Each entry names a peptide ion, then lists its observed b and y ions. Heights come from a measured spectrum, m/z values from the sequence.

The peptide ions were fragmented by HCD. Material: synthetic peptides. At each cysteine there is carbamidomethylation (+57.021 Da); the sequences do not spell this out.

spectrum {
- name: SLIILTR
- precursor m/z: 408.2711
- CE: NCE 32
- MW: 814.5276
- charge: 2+
(175.119,18) = y1
(201.123,43) = b2
(276.167,8) = y2
(314.207,6) = b3
(389.251,48) = y3
(502.335,91) = y4
(615.419,100) = y5
}

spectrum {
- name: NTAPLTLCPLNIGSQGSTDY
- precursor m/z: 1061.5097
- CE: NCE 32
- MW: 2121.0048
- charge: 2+
(182.081,28) = y1
(216.098,100) = b2
(287.135,28) = b3
(297.108,44) = y2
(398.156,21) = y3
(542.209,13) = y5
(598.320,51) = b6
(670.268,15) = y6
(711.404,30) = b7
(814.321,27) = y8
(871.434,17) = b8
(927.405,17) = y9
(1041.448,24) = y10
(1251.585,43) = y12
}

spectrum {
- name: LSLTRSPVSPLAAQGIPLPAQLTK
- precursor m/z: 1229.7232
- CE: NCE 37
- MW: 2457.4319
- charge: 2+
(147.113,10) = y1
(201.123,3) = b2
(248.160,16) = y2
(361.245,13) = y3
(489.303,12) = y4
(560.340,3) = y5
(571.356,10) = b5
(611.861,10) = b12++
(657.393,100) = y6
(658.388,20) = b6
(739.920,22) = b15++
(854.509,11) = b8
(867.530,62) = y8
(941.541,19) = b9
(1037.635,4) = y10
(1151.678,10) = b11
(1222.715,14) = b12
(1293.753,16) = b13
(1421.811,8) = b14
(1478.833,18) = b15
(1591.917,29) = b16
(1802.053,12) = b18
}

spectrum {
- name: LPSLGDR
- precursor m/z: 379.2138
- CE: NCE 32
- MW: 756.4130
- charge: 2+
(175.119,18) = y1
(211.144,5) = b2
(230.629,1) = y4++
(290.146,1) = y2
(298.176,2) = b3
(322.672,50) = y6++
(347.167,17) = y3
(460.251,29) = y4
(547.283,100) = y5
(644.336,37) = y6
}

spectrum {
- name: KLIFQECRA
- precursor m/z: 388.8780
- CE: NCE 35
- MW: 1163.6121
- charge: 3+
(203.597,3) = y3++
(242.186,20) = b2
(246.156,20) = y2
(355.270,99) = b3
(406.187,100) = y3
(502.339,30) = b4
(535.229,86) = y4
(630.397,3) = b5
(663.288,12) = y5
(810.356,1) = y6
}

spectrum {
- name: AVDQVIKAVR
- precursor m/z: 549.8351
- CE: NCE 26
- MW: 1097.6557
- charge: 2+
(171.113,26) = b2
(175.119,19) = y1
(274.187,5) = y2
(286.140,12) = b3
(343.240,1) = y6++
(345.224,22) = y3
(407.269,35) = y7++
(414.198,21) = b4
(464.782,100) = y8++
(473.319,27) = y4
(513.267,22) = b5
(586.404,70) = y5
(626.351,9) = b6
(685.472,33) = y6
(813.531,15) = y7
(825.483,3) = b8
(924.551,10) = b9
(928.557,55) = y8
}

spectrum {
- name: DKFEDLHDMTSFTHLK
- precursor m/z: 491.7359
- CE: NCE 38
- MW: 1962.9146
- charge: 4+
(147.113,75) = y1
(199.132,16) = y3++
(244.129,43) = b2
(249.655,11) = y4++
(260.197,66) = y2
(323.190,11) = y5++
(366.706,6) = y6++
(391.198,26) = b3
(397.256,79) = y3
(443.209,42) = b7++
(498.303,100) = y4
(500.722,94) = b8++
(520.240,16) = b4
(566.242,7) = b9++
(608.793,27) = y10++
(616.766,6) = b10++
(635.267,26) = b5
(645.372,46) = y5
(665.335,6) = y11++
(722.848,6) = y12++
(732.404,47) = y6
(748.351,14) = b6
(787.369,11) = y13++
(833.452,29) = y7
(964.492,12) = y8
(1000.437,6) = b8
(1079.519,17) = y9
}

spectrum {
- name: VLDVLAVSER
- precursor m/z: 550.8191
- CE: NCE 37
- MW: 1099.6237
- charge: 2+
(175.119,60) = y1
(213.160,43) = b2
(304.162,9) = y2
(328.187,79) = b3
(391.194,27) = y3
(427.255,5) = b4
(444.743,5) = y8++
(490.262,26) = y4
(561.299,74) = y5
(674.383,70) = y6
(773.452,38) = y7
(888.479,100) = y8
(1001.563,21) = y9
}

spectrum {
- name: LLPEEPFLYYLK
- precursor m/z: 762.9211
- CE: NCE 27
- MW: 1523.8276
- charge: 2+
(147.113,2) = y1
(227.175,5) = b2
(260.197,1) = y2
(324.228,1) = b3
(423.260,2) = y3
(423.742,1) = y6++
(453.271,1) = b4
(472.268,1) = y7++
(536.789,1) = y8++
(582.313,1) = b5
(586.324,3) = y4
(649.837,100) = y10++
(699.408,1) = y5
(706.379,2) = y11++
(826.435,1) = b7
(846.476,1) = y6
(939.519,1) = b8
(943.529,18) = y7
(1072.571,9) = y8
(1201.614,4) = y9
(1298.667,14) = y10
}

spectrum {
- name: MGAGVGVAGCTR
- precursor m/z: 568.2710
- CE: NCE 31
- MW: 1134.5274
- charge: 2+
(175.119,1) = y1
(189.069,13) = b2
(260.106,9) = b3
(276.167,1) = y2
(317.128,12) = b4
(410.211,1) = y8++
(416.196,6) = b5
(436.197,1) = y3
(473.218,2) = b6
(493.219,17) = y4
(564.256,40) = y5
(572.286,1) = b7
(663.324,13) = y6
(720.346,100) = y7
(819.414,12) = y8
(876.436,21) = y9
(947.473,5) = y10
(1004.494,12) = y11
}

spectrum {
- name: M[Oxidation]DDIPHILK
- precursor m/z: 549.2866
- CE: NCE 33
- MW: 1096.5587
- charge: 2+
(147.113,42) = y1
(260.197,28) = y2
(263.070,32) = b2
(304.200,6) = y5++
(363.150,5) = b6++
(373.281,14) = y3
(378.097,52) = b3
(419.692,6) = b7++
(491.181,5) = b4
(510.340,10) = y4
(607.393,100) = y5
(720.477,15) = y6
(725.292,11) = b6
(835.504,15) = y7
(950.531,15) = y8
}

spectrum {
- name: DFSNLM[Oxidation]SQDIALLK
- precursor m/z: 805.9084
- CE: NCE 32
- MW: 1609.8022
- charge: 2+
(147.113,52) = y1
(260.197,65) = y2
(263.103,82) = b2
(350.135,24) = b3
(373.281,41) = y3
(444.318,65) = y4
(464.178,15) = b4
(517.781,4) = y9++
(557.402,27) = y5
(574.323,9) = y10++
(577.262,35) = b5
(672.429,28) = y6
(674.861,2) = y12++
(724.297,5) = b6
(800.488,19) = y7
(811.329,2) = b7
(887.520,100) = y8
(939.388,1) = b8
(1034.555,63) = y9
(1054.415,2) = b9
(1147.639,21) = y10
(1238.536,1) = b11
(1261.682,8) = y11
(1348.714,8) = y12
(1351.620,1) = b12
}

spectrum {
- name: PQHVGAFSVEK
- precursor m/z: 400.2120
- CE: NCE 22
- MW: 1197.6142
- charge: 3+
(147.113,56) = y1
(182.092,9) = b3++
(226.119,12) = b2
(231.627,36) = b4++
(260.137,52) = b5++
(276.155,18) = y2
(295.656,48) = b6++
(305.166,32) = y5++
(340.684,10) = y6++
(363.178,100) = b3
(369.190,29) = b7++
(369.195,29) = y7++
(375.224,17) = y3
(412.706,19) = b8++
(418.729,22) = y8++
(462.246,92) = b4
(462.256,92) = y4
(519.267,19) = b5
(526.762,17) = b10++
(551.288,29) = y10++
(590.305,37) = b6
(609.324,50) = y5
(680.361,33) = y6
(737.373,92) = b7
(737.383,92) = y7
(824.405,10) = b8
}

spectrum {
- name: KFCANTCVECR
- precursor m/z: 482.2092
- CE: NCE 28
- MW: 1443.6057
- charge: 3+
(175.119,7) = y1
(232.600,2) = y3++
(276.171,3) = b2
(282.134,6) = y4++
(311.144,4) = b5++
(335.150,30) = y2
(361.668,30) = b6++
(362.149,8) = y5++
(412.673,8) = y6++
(436.201,10) = b3
(441.683,1) = b7++
(464.192,100) = y3
(469.695,1) = y7++
(507.238,9) = b4
(563.261,94) = y4
(621.281,18) = b5
(722.329,14) = b6
(723.291,28) = y5
(824.339,5) = y6
(882.360,9) = b7
(981.428,1) = b8
}